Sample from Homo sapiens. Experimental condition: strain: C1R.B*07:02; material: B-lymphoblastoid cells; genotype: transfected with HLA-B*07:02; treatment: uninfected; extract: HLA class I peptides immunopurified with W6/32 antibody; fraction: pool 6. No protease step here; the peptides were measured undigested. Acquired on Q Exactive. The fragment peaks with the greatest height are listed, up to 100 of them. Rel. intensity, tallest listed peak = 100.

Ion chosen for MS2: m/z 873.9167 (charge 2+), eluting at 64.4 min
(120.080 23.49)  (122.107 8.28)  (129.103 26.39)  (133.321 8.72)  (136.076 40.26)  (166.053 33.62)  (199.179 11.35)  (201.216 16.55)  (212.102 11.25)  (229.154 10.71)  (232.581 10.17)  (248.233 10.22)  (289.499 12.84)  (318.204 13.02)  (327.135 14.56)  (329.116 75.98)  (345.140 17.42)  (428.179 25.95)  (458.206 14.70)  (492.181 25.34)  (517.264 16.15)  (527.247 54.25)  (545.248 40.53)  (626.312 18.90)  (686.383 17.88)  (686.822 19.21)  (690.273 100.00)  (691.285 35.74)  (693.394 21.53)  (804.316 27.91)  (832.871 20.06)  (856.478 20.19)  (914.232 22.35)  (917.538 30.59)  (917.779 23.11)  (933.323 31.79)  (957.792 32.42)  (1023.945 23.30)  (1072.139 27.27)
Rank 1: TDQTVVVLSNPTYYM(ox)
Reliability: 99%
Modifications: oxidation on M15 | Precursor error: +0.4 ppm | Bond coverage: 8 of 14 | Protein match: Xaa-Pro aminopeptidase 3 (XPNPEP3, Q9NQH7) | Protein's organism: Homo sapiens | Observed mass: 1745.819 Da | Order taken from the database: T1-Q3, T4-V5, V6-L8, P11-T12
Assigned peaks: 136.076 (immonium Y), 166.053 (y1), 212.102 (NP internal), 327.135 (b3-H2O), 329.116 (y2), 345.140 (b3), 428.179 (b4-H2O), 492.181 (y3), 517.264 (a5), 527.247 (b5-H2O), 545.248 (b5), 626.312 (b6-H2O), 690.273 (y5), 804.316 (y6), 856.478 (b8)